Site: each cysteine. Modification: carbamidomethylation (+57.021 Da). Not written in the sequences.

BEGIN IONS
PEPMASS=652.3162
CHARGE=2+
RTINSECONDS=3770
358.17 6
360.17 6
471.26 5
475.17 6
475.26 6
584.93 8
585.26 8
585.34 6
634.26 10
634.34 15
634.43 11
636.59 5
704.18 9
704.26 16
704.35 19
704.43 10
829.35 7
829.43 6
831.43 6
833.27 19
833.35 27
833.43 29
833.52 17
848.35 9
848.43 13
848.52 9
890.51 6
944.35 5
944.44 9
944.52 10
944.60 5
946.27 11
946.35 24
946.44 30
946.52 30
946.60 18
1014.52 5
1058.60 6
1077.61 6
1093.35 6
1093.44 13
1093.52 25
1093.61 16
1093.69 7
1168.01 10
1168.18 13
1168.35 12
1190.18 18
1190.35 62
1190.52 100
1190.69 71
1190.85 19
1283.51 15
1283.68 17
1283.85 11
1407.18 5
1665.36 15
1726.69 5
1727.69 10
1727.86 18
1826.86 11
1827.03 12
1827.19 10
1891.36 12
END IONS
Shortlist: {"IPFLENDDANR": "99%"}
Mods: none | Formula: C56H86N16O20 | Monoisotopic mass: 1302.6204 Da | Error: -2.0 ppm | Intensity explained: 25% | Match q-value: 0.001 | Neutral mass: 1302.618 Da | Order not shown by the fragments: N6-D7, A9-R11
What each peak is:
358.17 b_3
360.17 y_3
471.26 b_4
475.26 y_4
704.35 y_6
829.35 b_7
833.43 y_7
944.52 b_8
946.44 y_8
1093.52 y_9
1190.52 y_10

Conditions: The study's record names Mycoplasmoides genitalium G37 and Mycoplasma mycoides subsp. capri str. GM12. Recorded for this sample: strain: JCVI-Syn3A; material: membrane-enriched cell fraction; genotype: synthetic minimal genome; medium: SP4 medium with 3 mg/mL maltose; time: stationary phase; extract: trypsin/Lys-C digest, C18 cleanup. Digestion: trypsin. The experiment used LTQ Orbitrap Velos Pro as its mass spectrometer. Low-resolution MS/MS; allow 0.5 m/z on fragment masses.